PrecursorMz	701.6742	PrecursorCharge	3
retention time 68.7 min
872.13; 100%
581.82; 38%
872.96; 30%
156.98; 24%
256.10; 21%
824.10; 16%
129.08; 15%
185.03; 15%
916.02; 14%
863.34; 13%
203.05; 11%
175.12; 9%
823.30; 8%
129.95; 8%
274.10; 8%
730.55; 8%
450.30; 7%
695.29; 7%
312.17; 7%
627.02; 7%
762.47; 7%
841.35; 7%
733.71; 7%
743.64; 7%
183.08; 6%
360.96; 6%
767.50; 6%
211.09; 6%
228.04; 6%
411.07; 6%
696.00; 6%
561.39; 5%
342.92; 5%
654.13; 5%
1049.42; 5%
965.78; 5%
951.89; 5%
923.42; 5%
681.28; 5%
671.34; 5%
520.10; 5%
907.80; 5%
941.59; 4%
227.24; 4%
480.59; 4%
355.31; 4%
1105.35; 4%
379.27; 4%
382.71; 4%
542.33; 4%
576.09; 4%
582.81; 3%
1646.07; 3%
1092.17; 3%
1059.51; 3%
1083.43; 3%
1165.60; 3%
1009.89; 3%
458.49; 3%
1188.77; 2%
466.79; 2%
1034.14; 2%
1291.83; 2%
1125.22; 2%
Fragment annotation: y3 +TMK = 379.27, y4 +A = 450.30, y6²⁺ +WK = 382.71, y9 +LDG = 1049.42, y11 +LE = 1291.83, y14²⁺ +PEQ = 823.30, y15²⁺ +P = 872.13, y15³⁺ = 581.82, b2 +DS = 203.05, b3 +A = 274.10, y1-H2O = 129.08, y5-NH3 = 561.39, b2-H2O = 185.03, b3-H2O = 256.10, a2 = 175.12
Top hit: DSASPPEQLELDGWKATMK - 0.99
Chemical formula: C91H143N23O32S | Error: +0.8 ppm | Explained intensity: 45% | Cleavages seen: 9 of 18 | Protein match: tRNA methyltransferase 10 homolog C (Trmt10c, Q3UFY8) | Protein positions: 49-67 | Residues the ladder does not order: D1-S2, P6-Q8, L9-E10, L11-G13, W14-K15, T17-K19

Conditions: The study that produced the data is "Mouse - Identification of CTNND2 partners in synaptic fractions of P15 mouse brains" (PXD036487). The sample analysed here came from Mus musculus. Recorded for this sample: strain: Swiss; material: brain synaptic membrane fraction; time: postnatal day 15. The proteins underwent trypsin digestion. MS/MS on Orbitrap Fusion, fragmentation by HCD. MS2 resolution: low (0.5 m/z tolerance).